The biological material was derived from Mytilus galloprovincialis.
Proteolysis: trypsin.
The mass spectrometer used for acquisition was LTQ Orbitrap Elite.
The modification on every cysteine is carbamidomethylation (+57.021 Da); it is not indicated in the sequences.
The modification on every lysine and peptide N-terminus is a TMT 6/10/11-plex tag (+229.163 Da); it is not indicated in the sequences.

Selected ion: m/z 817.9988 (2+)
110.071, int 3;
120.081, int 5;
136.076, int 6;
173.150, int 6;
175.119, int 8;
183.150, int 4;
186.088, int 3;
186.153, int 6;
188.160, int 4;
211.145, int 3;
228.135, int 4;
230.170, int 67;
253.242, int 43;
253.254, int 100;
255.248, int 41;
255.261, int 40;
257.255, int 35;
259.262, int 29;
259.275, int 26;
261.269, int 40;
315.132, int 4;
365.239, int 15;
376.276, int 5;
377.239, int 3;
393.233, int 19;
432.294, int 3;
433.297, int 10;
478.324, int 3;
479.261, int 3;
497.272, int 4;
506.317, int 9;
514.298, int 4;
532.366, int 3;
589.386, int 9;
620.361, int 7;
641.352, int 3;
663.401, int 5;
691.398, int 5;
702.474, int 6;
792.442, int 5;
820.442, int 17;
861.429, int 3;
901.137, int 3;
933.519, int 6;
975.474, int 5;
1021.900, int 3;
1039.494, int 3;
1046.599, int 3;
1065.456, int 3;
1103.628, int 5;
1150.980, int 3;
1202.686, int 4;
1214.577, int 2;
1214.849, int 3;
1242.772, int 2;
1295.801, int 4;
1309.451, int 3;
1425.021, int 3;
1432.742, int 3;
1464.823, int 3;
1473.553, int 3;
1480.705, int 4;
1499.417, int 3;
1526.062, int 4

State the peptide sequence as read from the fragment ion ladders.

The neutral mass of the precursor (m/z 817.9988, 2+) is 1633.983 Da.

Here is the y series, read from the C-terminus and starting from water plus a proton (19.018):
y1 376.276: +357.258 = K(+229.16)
y2 433.297: +57.021 = G
y3 532.366: +99.069 = V
y4 589.386: +57.020 = G
y5 702.474: +113.088 = L/I
y ion 1242.772: +540.298 = a gap that this step does not resolve
Mass difference, last y ion to MH+: 392.22 = Y with the terminal +229.16

b series, read from the N-terminus, beginning at a proton (1.007):
b1 393.233: +392.226 = Y with the terminal +229.16
b2 506.317: +113.084 = L/I
b3 620.361: +114.044 = N
b4 691.398: +71.037 = A
b5 820.442: +129.044 = E
b6 933.519: +113.077 = L/I
b7 1046.599: +113.080 = L/I
b8 1103.628: +57.029 = G
b9 1202.686: +99.058 = V
How far from the last b ion to MH+ minus water? 414.29 = a gap that could be G + K(+229.16)

matched_peptide = YINAELLGVGK; calculated_mass = 1633.981 Da. The steps do not tell L from I, so the letters chosen there are not shown by the ladders.

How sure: 99%
Peak annotations: y1 = 376.276; y2 = 433.297; y3 = 532.366; y4 = 589.386; y5 = 702.474; y10 = 1242.772; b1 = 393.233; b2 = 506.317; b3 = 620.361; b4 = 691.398; b5 = 820.442; b6 = 933.519; b7 = 1046.599; b8 = 1103.628; b9 = 1202.686; a1 = 365.239; a2 = 478.324; a4 = 663.401; a5 = 792.442; Imm-Y = 136.076; whole tag = 230.170
Probable second peptide in the scan: FYTYGNFPLER [z=2] - y1 = 175.119; y4 = 514.298; b3 = 641.352; b5 = 861.429; b6 = 975.474